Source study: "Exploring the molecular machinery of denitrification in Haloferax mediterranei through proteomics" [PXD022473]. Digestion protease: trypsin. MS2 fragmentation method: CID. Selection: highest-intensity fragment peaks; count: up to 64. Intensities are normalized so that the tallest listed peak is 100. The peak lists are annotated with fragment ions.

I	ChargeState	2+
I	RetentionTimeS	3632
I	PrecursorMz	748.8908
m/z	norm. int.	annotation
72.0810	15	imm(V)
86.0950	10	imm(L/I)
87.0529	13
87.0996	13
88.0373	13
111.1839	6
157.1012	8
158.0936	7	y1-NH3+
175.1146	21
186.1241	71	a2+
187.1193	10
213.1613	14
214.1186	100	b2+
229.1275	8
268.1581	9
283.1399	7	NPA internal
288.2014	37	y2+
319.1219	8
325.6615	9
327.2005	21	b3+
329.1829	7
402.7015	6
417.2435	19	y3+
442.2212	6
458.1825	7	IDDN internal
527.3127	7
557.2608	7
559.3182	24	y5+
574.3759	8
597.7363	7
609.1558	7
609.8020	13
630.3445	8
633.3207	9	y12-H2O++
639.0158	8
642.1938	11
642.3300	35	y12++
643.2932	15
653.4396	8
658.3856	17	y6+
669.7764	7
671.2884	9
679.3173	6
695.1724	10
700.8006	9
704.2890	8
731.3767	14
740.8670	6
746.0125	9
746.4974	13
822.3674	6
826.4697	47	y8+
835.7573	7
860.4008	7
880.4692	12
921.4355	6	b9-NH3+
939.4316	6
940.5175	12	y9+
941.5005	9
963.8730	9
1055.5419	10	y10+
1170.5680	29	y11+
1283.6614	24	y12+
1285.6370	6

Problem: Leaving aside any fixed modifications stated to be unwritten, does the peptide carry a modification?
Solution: Modifications to report: none.

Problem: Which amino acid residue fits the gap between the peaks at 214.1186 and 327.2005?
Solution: They sit 113.0819 apart, and that matches leucine or isoleucine (L/I) (residue mass 113.0841).

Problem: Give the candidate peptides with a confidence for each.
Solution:
- NVIDDNPAVAAELR (prob. 99%)

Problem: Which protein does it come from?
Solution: Sulfatase (yidJ, I3R1T9), residues 408 to 421.